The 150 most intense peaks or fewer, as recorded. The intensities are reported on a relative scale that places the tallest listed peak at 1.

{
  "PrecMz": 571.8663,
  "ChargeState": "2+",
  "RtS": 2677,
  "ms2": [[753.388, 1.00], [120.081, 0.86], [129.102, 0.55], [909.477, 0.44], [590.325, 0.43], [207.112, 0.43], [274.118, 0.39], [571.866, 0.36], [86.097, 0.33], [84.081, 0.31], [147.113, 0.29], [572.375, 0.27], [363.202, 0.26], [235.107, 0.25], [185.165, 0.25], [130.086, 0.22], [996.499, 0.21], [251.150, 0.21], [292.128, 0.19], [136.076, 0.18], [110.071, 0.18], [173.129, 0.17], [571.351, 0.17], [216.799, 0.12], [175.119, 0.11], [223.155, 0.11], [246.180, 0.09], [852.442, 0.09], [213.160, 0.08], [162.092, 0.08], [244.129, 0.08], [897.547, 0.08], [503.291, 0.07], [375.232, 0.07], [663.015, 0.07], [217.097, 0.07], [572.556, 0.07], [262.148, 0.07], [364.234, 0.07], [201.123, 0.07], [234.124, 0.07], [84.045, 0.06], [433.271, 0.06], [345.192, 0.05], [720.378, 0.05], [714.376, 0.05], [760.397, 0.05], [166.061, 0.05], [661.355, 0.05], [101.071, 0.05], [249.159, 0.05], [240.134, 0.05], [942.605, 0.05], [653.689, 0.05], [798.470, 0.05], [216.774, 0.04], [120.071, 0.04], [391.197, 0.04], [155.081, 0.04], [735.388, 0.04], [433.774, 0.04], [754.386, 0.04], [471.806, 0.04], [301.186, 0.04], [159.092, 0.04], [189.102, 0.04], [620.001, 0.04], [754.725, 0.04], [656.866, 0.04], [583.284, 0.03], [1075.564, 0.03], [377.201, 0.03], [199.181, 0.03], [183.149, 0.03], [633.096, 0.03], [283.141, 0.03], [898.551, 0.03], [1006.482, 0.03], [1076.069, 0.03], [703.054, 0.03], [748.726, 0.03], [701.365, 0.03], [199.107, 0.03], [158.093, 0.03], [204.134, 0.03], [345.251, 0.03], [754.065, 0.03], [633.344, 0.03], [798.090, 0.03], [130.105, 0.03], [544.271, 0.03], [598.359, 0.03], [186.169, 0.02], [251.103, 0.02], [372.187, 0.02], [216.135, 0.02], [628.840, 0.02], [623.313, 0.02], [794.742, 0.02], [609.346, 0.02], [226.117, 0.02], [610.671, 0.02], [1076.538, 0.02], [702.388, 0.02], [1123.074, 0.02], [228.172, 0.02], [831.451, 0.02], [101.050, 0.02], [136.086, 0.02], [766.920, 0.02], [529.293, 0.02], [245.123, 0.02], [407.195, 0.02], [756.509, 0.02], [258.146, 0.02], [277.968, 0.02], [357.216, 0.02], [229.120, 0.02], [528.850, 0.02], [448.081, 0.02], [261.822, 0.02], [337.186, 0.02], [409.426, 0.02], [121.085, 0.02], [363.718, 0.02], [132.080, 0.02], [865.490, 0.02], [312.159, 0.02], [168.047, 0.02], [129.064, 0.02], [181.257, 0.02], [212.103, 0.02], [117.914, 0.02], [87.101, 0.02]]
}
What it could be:
1) SLSVGRVVVVK [0.90]
Elemental formula: C51H95N15O14; Intensity explained: 22%; Observed mass: 1141.718 Da
Peak assignments: 129.102 = y1-H2O; 571.866 = parent++; 86.097 = imm. L/I; 84.081 = imm. K-NH3; 147.113 = y1; 130.086 = y1-NH3; 173.129 = a2; 246.180 = y2; 897.547 = b9; 201.123 = b2; 942.605 = y9; 798.470 = b8; 471.806 = y9++; 898.551 = b9 isotope; 345.251 = y3; 130.105 = y1-H2O isotope; 228.172 = y2-H2O; 756.509 = y7; 87.101 = imm. L/I isotope

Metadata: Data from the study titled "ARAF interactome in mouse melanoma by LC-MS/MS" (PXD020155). The sample was taken from Mus musculus. NP40 lysis; anti-ARAF immunoprecipitation with protein-A magnetic beads; on-bead trypsin/LysC digestion; C18 StageTip desalting; nanoLC on a 50 cm C18 column; Q Exactive HF-X, data-dependent top-20 HCD, label-free. Proteins were proteolysed with trypsin. Instrument and fragmentation method: Q Exactive HF-X, HCD.